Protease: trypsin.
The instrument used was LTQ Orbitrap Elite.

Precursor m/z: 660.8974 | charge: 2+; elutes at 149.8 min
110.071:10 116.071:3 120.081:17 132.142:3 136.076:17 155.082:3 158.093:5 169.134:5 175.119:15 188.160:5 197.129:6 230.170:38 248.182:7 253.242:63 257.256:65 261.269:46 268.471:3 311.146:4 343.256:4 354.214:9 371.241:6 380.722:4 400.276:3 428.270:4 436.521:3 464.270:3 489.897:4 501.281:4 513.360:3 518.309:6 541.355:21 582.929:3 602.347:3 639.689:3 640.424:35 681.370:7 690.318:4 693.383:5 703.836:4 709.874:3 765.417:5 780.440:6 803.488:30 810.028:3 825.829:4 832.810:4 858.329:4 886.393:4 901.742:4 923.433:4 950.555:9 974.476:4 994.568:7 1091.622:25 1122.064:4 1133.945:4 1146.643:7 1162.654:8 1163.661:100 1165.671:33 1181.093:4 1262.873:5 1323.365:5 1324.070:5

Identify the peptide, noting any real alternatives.
1. [TMT6plex]-PTLVYFPVR, very high

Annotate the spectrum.
120.08,immonium F
136.08,immonium Y
158.09,y_1-17
175.12,y_1
230.17,whole tag
354.21,y_3-17
371.24,y_3
400.28,a_2
428.27,b_2
501.28,y_4-17
513.36,a_3
518.31,y_4
541.36,b_3
640.42,b_4
681.37,y_5
780.44,y_6
803.49,b_5
950.56,b_6
994.57,y_8

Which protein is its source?
glutathione transferase (MGAL_10B017881, A0A8B6DSG8), residues 2 to 10 (shared; other genes: 1).

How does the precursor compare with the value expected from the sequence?
That is an error of -0.2 ppm, since the calculated m/z is 660.8975.

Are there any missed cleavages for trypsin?
There are none.